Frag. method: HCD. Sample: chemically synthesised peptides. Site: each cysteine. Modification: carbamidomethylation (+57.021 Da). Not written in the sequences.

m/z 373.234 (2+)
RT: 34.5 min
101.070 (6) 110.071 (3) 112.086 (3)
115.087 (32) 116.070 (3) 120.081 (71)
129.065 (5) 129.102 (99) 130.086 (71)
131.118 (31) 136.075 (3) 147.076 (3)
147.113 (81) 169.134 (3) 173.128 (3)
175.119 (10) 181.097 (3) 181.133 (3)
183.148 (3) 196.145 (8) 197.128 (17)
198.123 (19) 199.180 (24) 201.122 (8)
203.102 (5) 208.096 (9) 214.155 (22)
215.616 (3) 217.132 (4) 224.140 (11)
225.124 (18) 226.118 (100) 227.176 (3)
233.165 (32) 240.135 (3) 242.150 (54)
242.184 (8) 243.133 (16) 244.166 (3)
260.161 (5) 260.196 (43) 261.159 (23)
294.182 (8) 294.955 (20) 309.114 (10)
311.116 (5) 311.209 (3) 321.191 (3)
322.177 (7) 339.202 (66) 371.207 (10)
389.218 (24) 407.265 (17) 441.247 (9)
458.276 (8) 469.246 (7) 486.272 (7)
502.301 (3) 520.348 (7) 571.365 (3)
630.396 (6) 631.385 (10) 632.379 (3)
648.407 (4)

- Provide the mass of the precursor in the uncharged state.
  The expression (m/z − 1.00728) × 2 evaluates to 744.453 Da.

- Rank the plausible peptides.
  1) PQLFLK (confidence 98%)

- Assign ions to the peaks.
  101.070 immonium Q; 120.081 immonium F; 129.102 y1-H2O; 130.086 y1-NH3; 147.113 y1; 198.123 a2; 214.155 internal QL-CO; 226.118 b2; 233.165 internal LF-CO; 242.150 internal QL; 242.184 y2-H2O; 260.196 y2; 261.159 internal LF; 311.209 a3; 321.191 b3-H2O; 322.177 b3-NH3; 339.202 b3; 389.218 internal QLF; 407.265 y3; 458.276 a4; 469.246 b4-NH3; 486.272 b4; 502.301 internal QLFL; 520.348 y4; 631.385 y5-NH3; 648.407 y5

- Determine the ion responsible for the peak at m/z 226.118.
  The annotation at m/z 226.118 is b2, which stands for the first 2 residues (PQ), charge 1+.

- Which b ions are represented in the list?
  b2, b3 and b4.

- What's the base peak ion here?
  The ion at m/z 226.118 is b2, corresponding to the first 2 residues (PQ), charge 1+.

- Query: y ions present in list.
  y1, y2, y3, y4 and y5.